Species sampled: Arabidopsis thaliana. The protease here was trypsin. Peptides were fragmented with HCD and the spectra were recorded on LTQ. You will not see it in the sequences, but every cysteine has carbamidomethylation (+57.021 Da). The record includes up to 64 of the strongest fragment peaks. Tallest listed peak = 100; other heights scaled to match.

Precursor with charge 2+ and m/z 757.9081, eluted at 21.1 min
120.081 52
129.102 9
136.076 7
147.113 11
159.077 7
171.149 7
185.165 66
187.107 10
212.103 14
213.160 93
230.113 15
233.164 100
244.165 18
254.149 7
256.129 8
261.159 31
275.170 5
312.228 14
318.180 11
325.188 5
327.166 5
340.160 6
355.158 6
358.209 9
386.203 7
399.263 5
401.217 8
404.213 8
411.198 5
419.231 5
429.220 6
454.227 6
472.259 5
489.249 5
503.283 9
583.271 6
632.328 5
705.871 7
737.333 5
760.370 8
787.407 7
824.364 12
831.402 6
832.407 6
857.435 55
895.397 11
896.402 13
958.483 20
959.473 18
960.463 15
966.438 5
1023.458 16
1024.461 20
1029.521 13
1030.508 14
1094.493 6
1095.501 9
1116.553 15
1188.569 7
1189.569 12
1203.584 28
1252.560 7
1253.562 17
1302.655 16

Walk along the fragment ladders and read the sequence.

The precursor ion (m/z 757.9081, charge 2+) has a neutral mass of 1513.802 Da.

Series: y; read from: C-terminus; start: water plus a proton (19.018):
y1 147.113: +128.095 = K
y2 275.170: +128.057 = Q
y3 404.213: +129.043 = E
y4 503.283: +99.070 = V
y5 632.328: +129.045 = E
y7 857.435: +225.107 = maybe P + Q; order not shown
y8 958.483: +101.048 = T
y9 1029.521: +71.038 = A
y10 1116.553: +87.032 = S
y11 1203.584: +87.031 = S
y12 1302.655: +99.071 = V
MH+ minus the last y ion: 212.15 = maybe L/I + V; order not shown

The b-ion series, read from the N-terminus, with a start of 1.007 (one proton):
b2 213.160: +212.153 = maybe L/I + V; order not shown
b3 312.228: +99.068 = V
b4 399.263: +87.035 = S

That gives <gap 212.153>VSSAT<gap 225.107>EVEQK; these steps do not settle the rest.

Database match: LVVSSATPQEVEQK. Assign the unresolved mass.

LV weighs 212.152, for the gap of 212.153.
PQ weighs 225.111, for the gap of 225.107.
Calculated mass 1513.799 Da; observed 1513.802 Da.

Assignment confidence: 99%
Ion assignments:
- b2, 213.160
- a2, 185.165
- y7, 857.435
- y11, 1203.584
- y8, 958.483
- y12, 1302.655
- y10, 1116.553
- b3, 312.228
- y9, 1029.521
- y1, 147.113
- y1-H2O, 129.102
- y4, 503.283
- y3, 404.213
- y3-H2O, 386.203
- int PQEVE, 583.271
- int PQEV, 454.227
- y7(2+), 429.220
- int PQE, 355.158
- int TPQ, 327.166
- y5, 632.328
- y2, 275.170
- b4, 399.263
Looks chimeric with: FIGTAGAASTM(+15.99)MNPK/2 at m/z 756.86, with y2 244.165, b2 261.159, b3 318.180, y3 358.209, b4 419.231, y4 489.249, y6 737.333, y7 824.364, y8 895.397, y9 966.438, y10 1023.458, y11 1094.493, y13 1252.560